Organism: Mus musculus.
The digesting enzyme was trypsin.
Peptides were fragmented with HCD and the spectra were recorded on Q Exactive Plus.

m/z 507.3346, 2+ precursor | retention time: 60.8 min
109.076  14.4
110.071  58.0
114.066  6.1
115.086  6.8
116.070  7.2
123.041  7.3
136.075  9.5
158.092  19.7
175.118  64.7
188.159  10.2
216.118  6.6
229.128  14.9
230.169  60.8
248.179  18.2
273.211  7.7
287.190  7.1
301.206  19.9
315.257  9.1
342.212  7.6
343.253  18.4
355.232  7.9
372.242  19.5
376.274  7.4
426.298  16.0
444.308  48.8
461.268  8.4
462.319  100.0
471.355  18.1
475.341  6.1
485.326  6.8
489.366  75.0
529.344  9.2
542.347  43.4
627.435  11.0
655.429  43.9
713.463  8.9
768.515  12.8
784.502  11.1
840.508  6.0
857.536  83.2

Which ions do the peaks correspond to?
y_1 +R 175.118, y_5 529.344, y_7 +AL 713.463, b_1 +(tmt)-A 301.206, b_2 +A 372.242, b_3 +L 485.326, b_4 +G 542.347, b_5 +I 655.429, b_6 +L 768.515, y_1-NH3 158.092, y_2-NH3 229.128, y_3-NH3 342.212, a_1 273.211, a_5 627.435, int ALGI 355.232, intact tag 230.169

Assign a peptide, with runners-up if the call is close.
1. (tmt)-AALGILAR - 99%